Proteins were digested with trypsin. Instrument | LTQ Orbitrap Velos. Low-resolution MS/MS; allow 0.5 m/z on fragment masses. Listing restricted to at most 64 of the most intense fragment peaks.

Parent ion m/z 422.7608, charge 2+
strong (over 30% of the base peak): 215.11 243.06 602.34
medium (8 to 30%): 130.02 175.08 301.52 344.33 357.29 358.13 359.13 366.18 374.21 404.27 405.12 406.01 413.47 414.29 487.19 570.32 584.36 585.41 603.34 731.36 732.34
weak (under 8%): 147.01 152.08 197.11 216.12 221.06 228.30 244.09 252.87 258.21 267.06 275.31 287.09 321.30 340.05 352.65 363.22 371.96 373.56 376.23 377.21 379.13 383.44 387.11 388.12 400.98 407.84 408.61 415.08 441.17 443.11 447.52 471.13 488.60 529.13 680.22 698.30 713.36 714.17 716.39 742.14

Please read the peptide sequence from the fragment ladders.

Precursor: m/z 422.7608; charge: 2+; neutral mass: 843.507 Da.

y ladder from the C-terminus, baseline water + proton = 19.018:
y1 147.01: +127.99 = K/Q
y3 374.21: +227.20 = possibly A + R, or K/Q + V, or L/I + N (order not shown)
y4 487.19: +112.98 = L/I
y5 602.34: +115.15 = D
y6 731.36: +129.02 = E
Last y -> MH+ (whole peptide): 113.15 = L/I

From the N-terminus, the b series, with one proton (1.007) as its origin:
b2 243.06: +242.05 = possibly E + L/I, or K/Q + N (order not shown)
b3 358.13: +115.07 = D
b4 471.13: +113.00 = L/I
b5 570.32: +99.19 = V
b6 698.30: +127.98 = K/Q
From the last b ion to the whole peptide (MH+, less water): 128.20 = K/Q

This spectrum was matched to LEDLVKK, which has a computed mass of 843.507 Da. Caveat: nothing in these steps tells L from I or K from Q.

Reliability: almost certain
Peak labels: y5+ (602.34) | a2+ (215.11) | b2+ (243.06) | y5+ 13C (603.34) | y6+ (731.36) | b3+ (358.13) | y6+ 13C (732.34) | y6++ (366.18) | y3-NH3+ or y6-H2O++ (357.29) | y3+ (374.21) | b5+ (570.32) | y1-NH3+ (130.02) | y4+ (487.19) | y5-H2O+ (584.36) | y1+ (147.01) | b4+ (471.13) | y6-H2O+ (713.36) | b3-H2O+ (340.05) | b6+ (698.30) | y2-NH3+ (258.21)